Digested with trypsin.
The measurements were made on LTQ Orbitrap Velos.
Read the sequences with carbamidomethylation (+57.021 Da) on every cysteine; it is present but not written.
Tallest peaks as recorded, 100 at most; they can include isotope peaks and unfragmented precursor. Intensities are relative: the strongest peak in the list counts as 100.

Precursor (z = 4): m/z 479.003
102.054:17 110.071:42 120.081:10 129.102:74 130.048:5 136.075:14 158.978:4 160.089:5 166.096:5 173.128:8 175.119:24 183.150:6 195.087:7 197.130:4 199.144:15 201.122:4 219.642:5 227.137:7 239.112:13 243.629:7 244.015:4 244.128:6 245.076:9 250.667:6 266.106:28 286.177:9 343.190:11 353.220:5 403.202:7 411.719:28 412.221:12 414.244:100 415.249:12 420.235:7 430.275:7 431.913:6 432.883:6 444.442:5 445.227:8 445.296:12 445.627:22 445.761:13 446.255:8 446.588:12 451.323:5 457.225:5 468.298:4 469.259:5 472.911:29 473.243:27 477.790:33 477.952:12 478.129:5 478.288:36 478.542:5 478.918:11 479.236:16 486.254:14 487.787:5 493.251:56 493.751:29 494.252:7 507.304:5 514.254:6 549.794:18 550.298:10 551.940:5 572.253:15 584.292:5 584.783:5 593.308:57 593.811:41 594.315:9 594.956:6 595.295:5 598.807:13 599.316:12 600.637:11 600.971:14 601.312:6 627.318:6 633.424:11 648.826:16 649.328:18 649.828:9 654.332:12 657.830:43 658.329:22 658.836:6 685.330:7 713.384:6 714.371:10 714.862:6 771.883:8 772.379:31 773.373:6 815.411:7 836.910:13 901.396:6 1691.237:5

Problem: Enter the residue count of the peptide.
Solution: It has 16 residues.

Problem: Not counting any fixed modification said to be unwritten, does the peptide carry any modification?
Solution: The answer is no.

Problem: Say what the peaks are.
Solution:
- imm E, 102.054
- imm H, 110.071
- imm Y, 136.075
- SI-CO internal, 173.128
- y1, 175.119
- SI internal, 201.122
- b4²⁺, 243.629
- ED internal, 245.076
- y6²⁺, 343.190
- b3-H2O, 353.220
- y7-NH3²⁺, 403.202
- y7²⁺, 411.719
- y7²⁺ M+1, 412.221
- y4, 414.244
- y4 M+1, 415.249
- b4, 486.254
- y8²⁺, 493.251
- y8²⁺ M+1, 493.751
- y8²⁺ M+2, 494.252
- y9²⁺, 549.794
- y9²⁺ M+1, 550.298
- YHRD internal, 572.253
- y10²⁺, 593.308
- y10²⁺ M+1, 593.811
- y10²⁺ M+2, 594.315
- y15³⁺, 600.637
- y15³⁺ M+1, 600.971
- y11-H2O²⁺, 648.826
- y11-H2O²⁺ M+1, 649.328
- y11-H2O²⁺ M+2, 649.828
- y11²⁺, 657.830
- y11²⁺ M+1, 658.329
- y11²⁺ M+2, 658.836
- y12²⁺, 714.371
- y13²⁺, 771.883
- b7, 815.411

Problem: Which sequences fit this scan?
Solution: LKEDIESIYHRDPAAR [very strong, 99%]

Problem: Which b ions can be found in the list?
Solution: b4 and b7.

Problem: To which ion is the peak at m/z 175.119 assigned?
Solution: m/z 175.119, ion y1, the last residue (R), charge 1+.

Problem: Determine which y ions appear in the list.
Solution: y1, y4, y6, y7, y8, y9, y10, y11, y12, y13 and y15.

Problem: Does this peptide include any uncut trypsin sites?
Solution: Yes; the enzyme missed 2, after K2 and R11.